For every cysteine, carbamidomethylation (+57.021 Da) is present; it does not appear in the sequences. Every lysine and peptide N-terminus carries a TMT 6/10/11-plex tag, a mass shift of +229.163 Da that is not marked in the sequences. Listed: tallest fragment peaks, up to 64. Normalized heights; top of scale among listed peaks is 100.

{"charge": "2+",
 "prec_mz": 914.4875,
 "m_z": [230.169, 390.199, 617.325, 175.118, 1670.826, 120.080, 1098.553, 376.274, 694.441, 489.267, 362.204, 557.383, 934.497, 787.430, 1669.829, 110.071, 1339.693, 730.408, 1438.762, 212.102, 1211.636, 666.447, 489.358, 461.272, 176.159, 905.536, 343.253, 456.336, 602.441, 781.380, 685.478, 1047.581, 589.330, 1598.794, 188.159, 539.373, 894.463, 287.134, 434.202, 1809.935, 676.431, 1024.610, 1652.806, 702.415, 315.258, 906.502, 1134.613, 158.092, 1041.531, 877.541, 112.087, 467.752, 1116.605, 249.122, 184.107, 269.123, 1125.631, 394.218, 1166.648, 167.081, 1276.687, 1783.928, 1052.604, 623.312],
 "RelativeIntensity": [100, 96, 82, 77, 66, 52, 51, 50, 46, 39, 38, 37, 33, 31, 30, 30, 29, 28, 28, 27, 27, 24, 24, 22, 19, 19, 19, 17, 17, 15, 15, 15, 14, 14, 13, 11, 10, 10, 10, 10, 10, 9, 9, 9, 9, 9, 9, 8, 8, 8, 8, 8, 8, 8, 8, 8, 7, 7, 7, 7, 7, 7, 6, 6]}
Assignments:
* 175.118 = y1 +R
* 623.312 = y5
* 781.380 = y7 +SA
* 894.463 = y8 +I
* 1041.531 = y9 +F
* 1098.553 = y10 +G
* 1211.636 = y11 +I
* 1339.693 = y12 +Q
* 1438.762 = y13 +V
* 390.199 = b1 +C
* 489.267 = b2 +V
* 617.325 = b3 +Q
* 730.408 = b4 +I
* 787.430 = b5 +G
* 934.497 = b6 +F
* 1047.581 = b7 +I
* 1134.613 = b8 +S
* 1276.687 = b10 +AA
* 158.092 = y1-NH3
* 287.134 = y2-NH3
* 434.202 = y3-NH3
* 1116.605 = b8-H2O
* 362.204 = a1
* 461.272 = a2
* 589.330 = a3
* 702.415 = a4
* 906.502 = a6
* 249.122 = internal TF
* 112.087 = R-NH3 immonium
* 120.080 = F immonium
* 230.169 = whole tag
Sequence: CVQIGFISAATFER - secure, 99%
Modified residues: only the fixed ones; Formula: C79[13C]4H131N20[15N]O23S; Theoretical neutral mass: 1826.9552 Da; Mass error: +2.9 ppm; Cleavages seen: 11 of 13; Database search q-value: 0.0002; Protein: Perlecan-like protein (NEMVEDRAFT_v1g213715, A7SKK7); Position in protein: 182-195; Protein's organism: Nematostella vectensis; Neutral mass: 1826.960 Da; Order taken from the database: T11-E13

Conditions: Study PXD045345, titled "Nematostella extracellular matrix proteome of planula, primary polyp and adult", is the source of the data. The sample was obtained from Nematostella vectensis. Recorded for this sample: material: decellularized mesoglea (extracellular matrix). Cleavage enzyme: trypsin. Acquired on Q Exactive.